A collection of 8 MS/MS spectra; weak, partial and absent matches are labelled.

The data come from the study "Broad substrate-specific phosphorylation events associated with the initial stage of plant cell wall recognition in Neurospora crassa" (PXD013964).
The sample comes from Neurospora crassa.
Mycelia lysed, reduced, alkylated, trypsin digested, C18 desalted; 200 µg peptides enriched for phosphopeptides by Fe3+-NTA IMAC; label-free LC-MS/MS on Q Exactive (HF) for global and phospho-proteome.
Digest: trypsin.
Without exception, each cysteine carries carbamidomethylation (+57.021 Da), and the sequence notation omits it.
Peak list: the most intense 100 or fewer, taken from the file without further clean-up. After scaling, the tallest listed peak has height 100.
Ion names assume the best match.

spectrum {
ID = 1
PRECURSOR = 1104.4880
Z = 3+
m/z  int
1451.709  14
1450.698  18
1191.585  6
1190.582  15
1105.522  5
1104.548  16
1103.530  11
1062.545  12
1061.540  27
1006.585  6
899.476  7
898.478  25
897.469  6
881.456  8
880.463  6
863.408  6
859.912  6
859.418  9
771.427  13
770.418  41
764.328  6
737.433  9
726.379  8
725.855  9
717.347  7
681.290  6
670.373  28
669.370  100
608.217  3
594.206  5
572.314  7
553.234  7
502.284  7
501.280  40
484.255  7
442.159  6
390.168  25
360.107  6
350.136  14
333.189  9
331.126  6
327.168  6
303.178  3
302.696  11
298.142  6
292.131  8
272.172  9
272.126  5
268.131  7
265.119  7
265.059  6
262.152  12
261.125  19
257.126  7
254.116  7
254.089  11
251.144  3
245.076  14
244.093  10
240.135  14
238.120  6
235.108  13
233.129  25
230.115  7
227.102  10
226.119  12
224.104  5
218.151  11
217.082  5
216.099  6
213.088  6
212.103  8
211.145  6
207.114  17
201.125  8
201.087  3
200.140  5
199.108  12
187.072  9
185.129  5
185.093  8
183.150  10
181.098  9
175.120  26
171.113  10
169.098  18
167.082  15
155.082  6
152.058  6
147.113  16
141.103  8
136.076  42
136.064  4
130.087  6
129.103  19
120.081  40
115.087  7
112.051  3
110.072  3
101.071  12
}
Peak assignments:
- y(1), 175.120
- y(2), 262.152
- y(3), 333.189
- y(5), 501.280
- y(5)++, 251.144
- y(6), 572.314
- y(7), 669.370
- y(8), 770.418
- y(9), 898.478
- y(10), 1061.540
- y(11), 1190.582
- y(13), 1450.698
- y(13)++, 725.855
- b(2), 235.108
- b(3), 350.136
- b(5), 594.206
- y(5)-NH3, 484.255
- y(9)-H2O, 880.463
- y(9)-NH3, 881.456
- y(13)-NH3++, 717.347
- y(16)-H3PO4++, 859.418
- a(2), 207.114
- int(PA-CO), 141.103
- int(PA), 169.098
- int(PT-CO), 171.113
- int(PT-H2O), 181.098
- int(AL), 185.129
- int(AD), 187.072
- int(PT), 199.108
- int(QT-H2O), 212.103
- int(QS), 216.099
- int(DE-CO), 217.082
- int(QT), 230.115
- int(PY-CO), 233.129
- int(APA), 240.135
- int(DQ), 244.093
- int(DE), 245.076
- int(PY), 261.125
- int(S(ph)P), 265.059
- int(YQ), 292.131
- int(QTP), 327.168
- int(DQS), 331.126
- int(DED), 360.107
- int(PYE), 390.168
- int(PYEY), 553.234
- int(PYEYQ), 681.290
- imm. Q, 101.071
- imm. F, 120.081
- imm. Y, 136.076
- y(5) iso1, 502.284
- y(7) iso1, 670.373
- y(8) iso1, 771.427
- y(16)-H3PO4++ iso1, 859.912
- y(9) iso1, 899.476
- y(10) iso1, 1062.545
- y(11) iso1, 1191.585
- y(13) iso1, 1451.709
Peptide call: YADEDQSGDALFALS(ph)PTPYEYQTPAPAASR
Reliability: fair, 70%
Next best: YADEDQSGDALFALSPT(ph)PYEYQTPAPAASR [speculative, 20%]; YADEDQS(ph)GDALFALSPTPYEYQTPAPAASR [speculative, 5%]
Same sequence; the site is what is uncertain.
Species: Neurospora crassa

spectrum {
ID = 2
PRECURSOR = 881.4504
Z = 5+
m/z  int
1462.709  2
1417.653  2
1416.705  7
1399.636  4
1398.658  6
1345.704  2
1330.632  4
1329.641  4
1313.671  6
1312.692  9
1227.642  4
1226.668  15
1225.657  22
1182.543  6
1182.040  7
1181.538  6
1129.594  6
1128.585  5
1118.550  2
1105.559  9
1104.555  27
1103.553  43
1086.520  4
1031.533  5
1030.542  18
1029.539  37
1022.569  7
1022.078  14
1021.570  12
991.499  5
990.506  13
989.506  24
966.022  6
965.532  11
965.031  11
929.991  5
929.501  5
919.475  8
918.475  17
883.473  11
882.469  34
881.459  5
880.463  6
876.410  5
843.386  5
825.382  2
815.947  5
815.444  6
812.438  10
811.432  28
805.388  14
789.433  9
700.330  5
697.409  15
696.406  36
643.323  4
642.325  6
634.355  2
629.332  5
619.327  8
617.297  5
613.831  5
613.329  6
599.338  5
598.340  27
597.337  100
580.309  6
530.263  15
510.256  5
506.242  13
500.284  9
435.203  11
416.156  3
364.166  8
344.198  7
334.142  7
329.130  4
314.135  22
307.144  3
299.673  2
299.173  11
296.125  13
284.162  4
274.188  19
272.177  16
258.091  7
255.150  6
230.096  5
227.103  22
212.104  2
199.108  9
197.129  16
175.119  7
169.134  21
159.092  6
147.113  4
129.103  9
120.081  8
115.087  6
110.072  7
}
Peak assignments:
- y(1), 147.113
- y(2), 307.144
- y(3), 364.166
- y(4), 435.203
- y(5), 506.242
- y(6), 619.327
- y(8), 789.433
- y(9), 918.475
- y(10), 989.506
- y(11), 1118.550
- y(14), 1462.709
- y(22)++, 1181.538
- b(11), 1345.704
- b(14)++, 815.444
- b(16)++, 929.501
- b(17)++, 965.031
- b(18)++, 1021.570
- y(1)-H2O, 129.103
- b(22)-NH3++, 1227.642
- a(2), 272.177
- int(PCA), 329.130
- imm. H, 110.072
- imm. W, 159.092
- b(14)++ iso1, 815.947
- y(9) iso1, 919.475
- b(17)++ iso1, 965.532
- y(10) iso1, 990.506
- b(18)++ iso1, 1022.078
- y(22)++ iso1, 1182.040
- y(22)++ iso2, 1182.543
Peptide call: WIEGARPWLHVGKVDIALPCATQNEVSKEEAEGLLAAGCK
Reliability: good, 90%
Calculated monoisotopic mass: 4402.2202 Da
Species: Neurospora crassa

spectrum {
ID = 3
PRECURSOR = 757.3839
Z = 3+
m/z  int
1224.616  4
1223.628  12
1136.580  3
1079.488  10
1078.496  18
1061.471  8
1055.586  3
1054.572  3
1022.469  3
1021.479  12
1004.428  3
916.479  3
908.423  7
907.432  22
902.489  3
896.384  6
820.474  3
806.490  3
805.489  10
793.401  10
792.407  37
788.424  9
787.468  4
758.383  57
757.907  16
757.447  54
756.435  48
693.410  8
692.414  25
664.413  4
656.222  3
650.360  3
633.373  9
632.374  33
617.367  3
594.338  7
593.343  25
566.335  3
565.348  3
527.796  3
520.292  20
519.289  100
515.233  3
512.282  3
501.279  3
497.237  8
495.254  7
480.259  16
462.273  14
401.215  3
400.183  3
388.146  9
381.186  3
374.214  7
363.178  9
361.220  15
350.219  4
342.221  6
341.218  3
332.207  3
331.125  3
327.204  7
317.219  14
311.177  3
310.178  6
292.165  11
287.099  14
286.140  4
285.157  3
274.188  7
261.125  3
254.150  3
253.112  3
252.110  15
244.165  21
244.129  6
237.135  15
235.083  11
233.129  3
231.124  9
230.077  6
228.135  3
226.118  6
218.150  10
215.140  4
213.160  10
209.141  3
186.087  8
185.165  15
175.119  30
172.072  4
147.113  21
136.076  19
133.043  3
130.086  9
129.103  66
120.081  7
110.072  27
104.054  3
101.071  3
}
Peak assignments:
- y(1), 175.119
- y(2), 274.188
- y(3), 361.220
- y(4), 462.273
- y(5), 519.289
- y(6), 632.374
- y(7), 792.407
- y(8), 907.432
- y(9), 1021.479
- y(10), 1078.496
- b(2), 244.129
- b(3), 381.186
- b(4), 480.259
- b(5), 593.343
- b(6), 692.414
- b(7), 805.489
- y(5)-H2O, 501.279
- y(10)-NH3, 1061.471
- b(2)-H2O, 226.118
- b(3)-H2O, 363.178
- a(5), 565.348
- a(6), 664.413
- int(GN), 172.072
- int(VI-CO), 185.165
- int(HV-CO), 209.141
- int(VI), 213.160
- int(IGG), 228.135
- int(ND), 230.077
- int(HV), 237.135
- int(IGGG), 285.157
- int(GND), 287.099
- int(VIGG), 327.204
- int(GGDT), 331.125
- int(HVI), 350.219
- int(DTGN), 388.146
- imm. H, 110.072
- imm. C(cam), 133.043
- y(5) iso1, 520.292
- y(6) iso1, 633.373
- b(7) iso1, 806.490
Peptide call: DKHVIVIGGGDTGNDCIGTSVR
Reliability: good, 90%
Calculated monoisotopic mass: 2269.1121 Da
Species: Neurospora crassa

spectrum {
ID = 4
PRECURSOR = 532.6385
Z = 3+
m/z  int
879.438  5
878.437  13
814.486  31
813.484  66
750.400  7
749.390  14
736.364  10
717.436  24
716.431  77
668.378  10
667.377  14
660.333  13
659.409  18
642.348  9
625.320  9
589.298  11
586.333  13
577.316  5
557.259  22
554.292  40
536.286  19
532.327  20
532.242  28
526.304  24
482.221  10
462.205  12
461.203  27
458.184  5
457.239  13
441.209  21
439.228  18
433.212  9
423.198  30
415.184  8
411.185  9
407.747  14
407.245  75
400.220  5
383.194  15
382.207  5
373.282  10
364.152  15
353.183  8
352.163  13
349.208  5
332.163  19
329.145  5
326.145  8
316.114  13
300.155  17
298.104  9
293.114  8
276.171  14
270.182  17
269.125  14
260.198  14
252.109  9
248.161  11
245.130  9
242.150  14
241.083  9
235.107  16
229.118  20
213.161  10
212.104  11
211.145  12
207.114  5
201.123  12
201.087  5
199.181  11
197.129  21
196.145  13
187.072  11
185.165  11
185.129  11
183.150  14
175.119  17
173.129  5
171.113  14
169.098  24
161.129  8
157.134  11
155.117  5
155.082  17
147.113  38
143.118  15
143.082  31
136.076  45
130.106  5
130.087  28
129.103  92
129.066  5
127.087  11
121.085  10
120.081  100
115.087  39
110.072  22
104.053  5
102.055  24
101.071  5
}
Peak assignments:
- y(1), 147.113
- y(2), 260.198
- y(3), 373.282
- y(7), 659.409
- y(8), 716.431
- y(9), 813.484
- y(9)++, 407.245
- b(2), 143.082
- b(3), 242.150
- b(6), 557.259
- y(1)-H2O, 129.103
- y(1)-NH3, 130.087
- b(4)-H2O, 353.183
- b(5)-H2O, 482.221
- a(2), 115.087
- int(PGG), 212.104
- int(PGGG), 269.125
- int(EEG-H2O), 298.104
- int(AVE), 300.155
- int(EEG), 316.114
- int(VEEG), 415.184
- int(PGGGTA), 441.209
- imm. E, 102.055
- y(1)-H2O iso1, 130.106
- y(9)++ iso1, 407.747
- y(8) iso1, 717.436
- y(9) iso1, 814.486
Peptide call: AAVEEGILPGGGTALIK
Reliability: firm, 99%
Calculated monoisotopic mass: 1594.8930 Da
Species: Neurospora crassa

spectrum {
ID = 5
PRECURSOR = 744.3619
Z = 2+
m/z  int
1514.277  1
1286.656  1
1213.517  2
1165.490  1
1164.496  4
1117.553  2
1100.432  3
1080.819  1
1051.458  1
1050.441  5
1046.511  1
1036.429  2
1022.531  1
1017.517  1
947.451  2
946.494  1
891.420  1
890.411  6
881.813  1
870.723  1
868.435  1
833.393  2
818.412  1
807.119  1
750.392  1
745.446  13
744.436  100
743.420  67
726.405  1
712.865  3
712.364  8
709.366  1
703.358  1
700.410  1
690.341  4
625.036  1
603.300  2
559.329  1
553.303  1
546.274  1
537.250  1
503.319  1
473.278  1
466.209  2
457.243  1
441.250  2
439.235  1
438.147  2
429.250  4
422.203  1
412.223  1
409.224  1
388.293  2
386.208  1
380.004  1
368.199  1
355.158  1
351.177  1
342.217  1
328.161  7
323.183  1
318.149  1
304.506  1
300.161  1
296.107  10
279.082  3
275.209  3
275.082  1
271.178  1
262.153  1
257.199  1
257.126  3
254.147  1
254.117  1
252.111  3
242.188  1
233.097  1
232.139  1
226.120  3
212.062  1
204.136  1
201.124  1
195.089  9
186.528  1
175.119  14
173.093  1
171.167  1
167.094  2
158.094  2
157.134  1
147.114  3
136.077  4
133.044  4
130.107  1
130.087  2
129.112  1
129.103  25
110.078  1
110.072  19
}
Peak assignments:
- y(1), 147.114
- y(2), 275.209
- y(3), 388.293
- y(4), 503.319
- y(9), 1022.531
- b(2), 195.089
- b(3), 252.111
- b(4), 351.177
- b(5), 466.209
- b(6), 537.250
- b(11), 1100.432
- b(12), 1213.517
- y(1)-H2O, 129.103
- y(1)-NH3, 130.087
- y(2)-H2O, 257.199
- a(2), 167.094
- a(4), 323.183
- parent-CH4SO++, 712.364
- imm. H, 110.072
- y(1)-H2O iso1, 130.107
- parent-CH4SO++ iso1, 712.865
Peptide call: HGGVDAM(ox)SVDDLKK
Reliability: firm, 99%
Calculated monoisotopic mass: 1486.7086 Da
Species: Neurospora crassa

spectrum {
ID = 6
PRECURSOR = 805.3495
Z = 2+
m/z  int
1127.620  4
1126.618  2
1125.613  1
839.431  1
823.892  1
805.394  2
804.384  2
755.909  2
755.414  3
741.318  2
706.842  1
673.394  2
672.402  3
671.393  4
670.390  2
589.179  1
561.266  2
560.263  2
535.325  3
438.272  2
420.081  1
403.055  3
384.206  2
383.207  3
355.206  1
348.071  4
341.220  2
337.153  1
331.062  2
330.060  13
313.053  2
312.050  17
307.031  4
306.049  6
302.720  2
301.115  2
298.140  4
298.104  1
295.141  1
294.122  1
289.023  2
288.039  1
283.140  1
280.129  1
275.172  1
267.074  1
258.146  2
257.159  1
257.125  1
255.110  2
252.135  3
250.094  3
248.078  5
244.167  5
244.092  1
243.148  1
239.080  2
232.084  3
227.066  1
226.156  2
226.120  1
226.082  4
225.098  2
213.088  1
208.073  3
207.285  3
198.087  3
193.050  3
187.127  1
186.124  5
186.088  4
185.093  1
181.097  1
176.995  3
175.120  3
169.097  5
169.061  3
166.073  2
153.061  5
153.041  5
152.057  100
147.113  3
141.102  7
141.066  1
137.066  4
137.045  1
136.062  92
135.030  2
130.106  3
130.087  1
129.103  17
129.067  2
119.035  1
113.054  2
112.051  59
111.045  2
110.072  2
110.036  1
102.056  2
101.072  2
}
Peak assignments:
- y(1), 147.113
- y(2), 244.167
- y(3), 341.220
- y(4), 438.272
- y(5), 535.325
- b(2), 225.098
- y(1)-H2O, 129.103
- y(1)-NH3, 130.087
- y(2)-H2O, 226.156
- b(3)-H3PO4, 294.122
- b(5)-H3PO4, 589.179
- imm. Q, 101.072
- imm. H, 110.072
- y(1)-H2O iso1, 130.106
Peptide call: SHS(ph)QS(ph)PPPPPPPPK
Reliability: fair, 65%
Next best: S(ph)HSQS(ph)PPPPPPPPK [speculative, 20%]
Same sequence; the site is what is uncertain.
Species: Neurospora crassa

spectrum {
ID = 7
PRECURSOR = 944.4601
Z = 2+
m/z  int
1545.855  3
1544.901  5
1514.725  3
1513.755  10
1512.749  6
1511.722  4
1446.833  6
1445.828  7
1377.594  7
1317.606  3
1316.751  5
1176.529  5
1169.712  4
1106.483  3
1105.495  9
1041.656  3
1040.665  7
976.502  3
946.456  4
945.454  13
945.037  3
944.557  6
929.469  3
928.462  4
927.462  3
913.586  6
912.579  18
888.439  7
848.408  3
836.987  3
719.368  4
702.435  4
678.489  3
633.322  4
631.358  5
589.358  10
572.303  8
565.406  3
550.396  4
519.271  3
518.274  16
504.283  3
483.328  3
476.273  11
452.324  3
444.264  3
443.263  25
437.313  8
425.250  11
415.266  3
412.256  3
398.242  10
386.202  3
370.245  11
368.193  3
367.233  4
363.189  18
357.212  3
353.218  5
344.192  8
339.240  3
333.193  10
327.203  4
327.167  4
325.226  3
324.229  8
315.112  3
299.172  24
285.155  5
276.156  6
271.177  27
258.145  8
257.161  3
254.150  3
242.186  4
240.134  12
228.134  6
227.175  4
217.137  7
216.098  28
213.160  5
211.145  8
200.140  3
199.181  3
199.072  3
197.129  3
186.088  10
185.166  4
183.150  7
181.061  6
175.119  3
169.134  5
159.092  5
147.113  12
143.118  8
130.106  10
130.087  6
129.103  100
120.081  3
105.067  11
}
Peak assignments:
- y(1), 147.113
- y(2), 333.193
- y(4), 518.274
- y(5), 631.358
- y(7), 888.439
- y(9), 1105.495
- y(10), 1176.529
- b(3), 186.088
- b(4), 299.172
- b(5), 398.242
- y(1)-H2O, 129.103
- y(1)-NH3, 130.087
- a(4), 271.177
- a(5), 370.245
- imm. W, 159.092
- y(1)-H2O iso1, 130.106
Peptide call: AGGIVLSNACGPCIGQWK
Reliability: firm, 99%
Calculated monoisotopic mass: 1886.9131 Da
Species: Neurospora crassa

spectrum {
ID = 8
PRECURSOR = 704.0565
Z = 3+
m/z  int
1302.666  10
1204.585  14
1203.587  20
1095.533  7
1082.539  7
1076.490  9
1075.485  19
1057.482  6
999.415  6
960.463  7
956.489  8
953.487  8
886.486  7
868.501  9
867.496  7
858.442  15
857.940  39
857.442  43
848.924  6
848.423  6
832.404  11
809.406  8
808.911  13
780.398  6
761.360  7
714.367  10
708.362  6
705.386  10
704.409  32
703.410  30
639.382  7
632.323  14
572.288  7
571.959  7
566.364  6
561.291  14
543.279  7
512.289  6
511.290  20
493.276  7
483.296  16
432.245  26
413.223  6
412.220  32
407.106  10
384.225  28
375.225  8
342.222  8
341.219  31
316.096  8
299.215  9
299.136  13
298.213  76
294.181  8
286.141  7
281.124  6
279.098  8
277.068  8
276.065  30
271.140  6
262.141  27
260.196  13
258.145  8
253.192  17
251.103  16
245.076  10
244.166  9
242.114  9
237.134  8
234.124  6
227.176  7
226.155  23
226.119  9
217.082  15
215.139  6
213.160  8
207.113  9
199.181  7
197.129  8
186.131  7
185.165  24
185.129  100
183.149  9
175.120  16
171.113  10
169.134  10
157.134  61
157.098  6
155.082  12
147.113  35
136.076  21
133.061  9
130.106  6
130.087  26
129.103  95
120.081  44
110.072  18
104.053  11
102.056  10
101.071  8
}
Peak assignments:
- y(1), 147.113
- y(2), 262.141
- y(3), 375.225
- y(4), 432.245
- y(5), 561.291
- y(6), 632.323
- y(7), 761.360
- y(8), 832.404
- y(9), 960.463
- y(10), 1075.485
- y(11), 1203.587
- y(12), 1302.666
- y(13)++, 708.362
- y(15)++, 780.398
- y(16)++, 808.911
- y(17)++, 857.442
- b(2), 185.129
- b(3), 298.213
- y(1)-H2O, 129.103
- y(1)-NH3, 130.087
- y(5)-H2O, 543.279
- y(10)-H2O, 1057.482
- y(17)-H2O++, 848.423
- a(2), 157.134
- int(PGS), 242.114
- int(SGL), 258.145
- int(GLD), 286.141
- int(PGSG), 299.136
- int(PGSGL), 412.220
- int(PGSGLV), 511.290
- imm. Q, 101.071
- imm. E, 102.056
- y(1)-H2O iso1, 130.106
- b(2) iso1, 186.131
- b(3) iso1, 299.215
- int(PGSGL) iso1, 413.223
- int(PGSGLV) iso1, 512.289
- y(16)++ iso1, 809.406
- y(17)-H2O++ iso1, 848.924
- y(17)++ iso1, 857.940
- y(17)++ iso2, 858.442
- y(10) iso1, 1076.490
- y(11) iso1, 1204.585
Peptide call: ALIVPGSGLVKDQAEAEGLDK
Reliability: good, 90%
Calculated monoisotopic mass: 2109.1317 Da
Species: Neurospora crassa